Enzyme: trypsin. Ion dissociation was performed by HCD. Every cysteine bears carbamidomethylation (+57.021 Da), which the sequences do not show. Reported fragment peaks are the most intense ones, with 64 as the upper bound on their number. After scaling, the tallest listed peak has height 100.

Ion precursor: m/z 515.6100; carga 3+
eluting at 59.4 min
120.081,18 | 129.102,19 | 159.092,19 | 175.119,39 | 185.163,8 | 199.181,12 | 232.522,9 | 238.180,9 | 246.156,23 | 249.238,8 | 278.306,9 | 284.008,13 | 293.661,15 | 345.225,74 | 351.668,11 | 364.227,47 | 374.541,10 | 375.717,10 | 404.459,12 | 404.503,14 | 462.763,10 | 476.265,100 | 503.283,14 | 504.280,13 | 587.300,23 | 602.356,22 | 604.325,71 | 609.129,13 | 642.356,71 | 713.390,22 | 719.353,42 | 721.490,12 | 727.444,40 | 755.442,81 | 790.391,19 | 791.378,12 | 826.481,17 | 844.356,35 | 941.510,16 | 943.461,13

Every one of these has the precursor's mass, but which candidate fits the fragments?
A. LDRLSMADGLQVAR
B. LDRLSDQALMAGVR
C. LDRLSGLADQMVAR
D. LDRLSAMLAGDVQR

Answer: C
Series b and y, matched ions: 3 for A, 1 for B, 11 for C and 1 for D.

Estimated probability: 0.99
Peak labels: 175.12 (y1 +R), 246.16 (y2 +A), 345.23 (y3 +V), 476.27 (y4 +M), 604.33 (y5 +Q), 719.35 (y6 +D), 790.39 (y7 +A), 642.36 (b6), 755.44 (b7 +L), 826.48 (b8 +A), 941.51 (b9 +D), 587.30 (y5-17), 351.67 (y6-17^2+), 943.46 (y9-17), 727.44 (a7)